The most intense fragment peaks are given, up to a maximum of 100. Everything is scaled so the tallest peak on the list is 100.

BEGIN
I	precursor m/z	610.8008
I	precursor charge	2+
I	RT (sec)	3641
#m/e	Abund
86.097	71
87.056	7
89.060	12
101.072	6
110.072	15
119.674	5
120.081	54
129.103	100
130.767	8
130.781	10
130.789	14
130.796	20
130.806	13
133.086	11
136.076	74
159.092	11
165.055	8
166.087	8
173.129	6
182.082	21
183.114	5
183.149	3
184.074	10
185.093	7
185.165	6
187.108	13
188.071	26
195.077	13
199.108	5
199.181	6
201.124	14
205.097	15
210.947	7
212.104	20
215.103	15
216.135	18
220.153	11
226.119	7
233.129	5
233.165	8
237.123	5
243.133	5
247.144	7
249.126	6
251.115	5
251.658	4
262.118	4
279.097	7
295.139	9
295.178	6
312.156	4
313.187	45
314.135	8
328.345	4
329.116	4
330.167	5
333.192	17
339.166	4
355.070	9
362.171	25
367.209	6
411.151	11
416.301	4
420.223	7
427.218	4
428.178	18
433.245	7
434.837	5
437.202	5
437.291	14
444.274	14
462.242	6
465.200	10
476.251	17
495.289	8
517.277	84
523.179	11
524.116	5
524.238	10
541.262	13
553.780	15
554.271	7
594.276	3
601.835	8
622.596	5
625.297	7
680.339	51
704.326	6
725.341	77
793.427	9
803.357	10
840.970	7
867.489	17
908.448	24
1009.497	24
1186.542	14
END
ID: NPTDIYPSKW (confidence 0.99)
PTMs: none
Chemical formula: C57H81N13O17
Calculated mass: 1219.5873 Da
Error: -0.2 ppm
Share of listed intensity explained: 42%
Bond coverage: 9 of 9
Protein's organism: Homo sapiens
Order not shown by the fragments: none
Peaks accounted for: {"y1 +W": 205.097, "y2 +K": 333.192, "y3 +S": 420.223, "y4 +P": 517.277, "y5 +Y": 680.339, "y6 +I": 793.427, "y7 +D": 908.448, "y8 +T": 1009.497, "y9^2+ +P": 553.780, "b2 +NP": 212.104, "b4 +TD": 428.178, "b5 +I": 541.262, "b6 +Y": 704.326, "b2-NH3": 195.077, "b3-H2O": 295.139, "b4-NH3": 411.151, "b5-NH3": 524.238, "a1": 87.056, "PSK-H2O internal": 295.178, "TDI-H2O internal": 312.156, "PSK internal": 313.187, "PTD internal": 314.135, "TDI internal": 330.167, "PTDI internal": 427.218, "YPSK internal": 476.251, "imm(L/I)": 86.097, "imm(Y)": 136.076, "imm(W)": 159.092}

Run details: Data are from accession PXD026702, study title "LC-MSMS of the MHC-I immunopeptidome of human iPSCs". The sample analysed here came from Homo sapiens. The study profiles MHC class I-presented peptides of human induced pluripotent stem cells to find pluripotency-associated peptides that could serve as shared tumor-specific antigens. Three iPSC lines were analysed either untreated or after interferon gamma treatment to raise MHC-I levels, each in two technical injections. The sample: strain: Fibro-iPSC; material: cells; treatment: interferon gamma; dose: 40 ng/mL; time: 72 hours; extract: MHC class I immunoprecipitation (W6/32). Protease: none. What were the spectra measured on? Q Exactive HF.